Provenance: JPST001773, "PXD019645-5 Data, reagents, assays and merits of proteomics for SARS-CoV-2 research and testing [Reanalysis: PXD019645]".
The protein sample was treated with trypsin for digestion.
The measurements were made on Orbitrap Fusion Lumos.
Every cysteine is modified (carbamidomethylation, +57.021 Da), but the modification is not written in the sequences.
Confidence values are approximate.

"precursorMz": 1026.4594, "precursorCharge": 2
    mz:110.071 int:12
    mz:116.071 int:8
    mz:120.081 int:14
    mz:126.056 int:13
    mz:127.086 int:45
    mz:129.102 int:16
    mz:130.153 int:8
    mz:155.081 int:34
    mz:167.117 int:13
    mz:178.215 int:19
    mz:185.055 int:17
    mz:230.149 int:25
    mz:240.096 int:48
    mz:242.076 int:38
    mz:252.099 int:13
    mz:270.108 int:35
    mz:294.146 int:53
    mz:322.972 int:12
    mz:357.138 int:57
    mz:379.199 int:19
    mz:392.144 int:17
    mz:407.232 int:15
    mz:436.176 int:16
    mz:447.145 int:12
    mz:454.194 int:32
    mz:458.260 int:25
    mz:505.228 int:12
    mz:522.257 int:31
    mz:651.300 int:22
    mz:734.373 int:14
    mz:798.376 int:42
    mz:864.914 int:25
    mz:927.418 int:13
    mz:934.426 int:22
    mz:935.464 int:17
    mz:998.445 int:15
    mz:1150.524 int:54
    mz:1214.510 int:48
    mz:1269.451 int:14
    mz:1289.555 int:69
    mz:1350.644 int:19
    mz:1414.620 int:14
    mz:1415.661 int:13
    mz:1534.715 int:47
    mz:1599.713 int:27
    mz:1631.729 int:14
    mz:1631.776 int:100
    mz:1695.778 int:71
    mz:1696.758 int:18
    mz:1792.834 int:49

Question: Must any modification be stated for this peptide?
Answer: Yes. Reportable: oxidation on M18.

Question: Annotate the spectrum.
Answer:
| m/z | ion |
|---|---|
| 294.146 | y2 |
| 407.232 | y3 |
| 522.257 | y4 |
| 651.300 | y5 |
| 798.376 | y6 |
| 927.418 | y7 |
| 998.445 | y8 |
| 1214.510 | y10 |
| 1414.620 | y12 |
| 1695.778 | y15 |
| 1792.834 | y16 |
| 357.138 | b4 |
| 454.194 | b5 |
| 129.102 | y1-H2O |
| 230.149 | y2-CH4SO |
| 458.260 | y4-CH4SO |
| 505.228 | y4-NH3 |
| 734.373 | y6-CH4SO |
| 1150.524 | y10-CH4SO |
| 1350.644 | y12-CH4SO |
| 1534.715 | y14-CH4SO |
| 1631.776 | y15-CH4SO |
| 185.055 | b2-H2O |
| 242.076 | b3-H2O |
| 436.176 | b5-H2O |
| 127.086 | int GP-CO |
| 155.081 | int GP |
| 379.199 | int PPPS |
| 392.144 | int FED |
| 120.081 | imm F |

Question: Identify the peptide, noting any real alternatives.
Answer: DSGPPPSTVSEAEFEDIM[Oxidation]K
Certainty: almost certain

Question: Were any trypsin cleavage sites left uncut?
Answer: None were missed.

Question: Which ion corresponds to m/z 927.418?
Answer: The m/z 927.418 peak is y7, meaning the last 7 residues (EFEDIMK), charge 1+.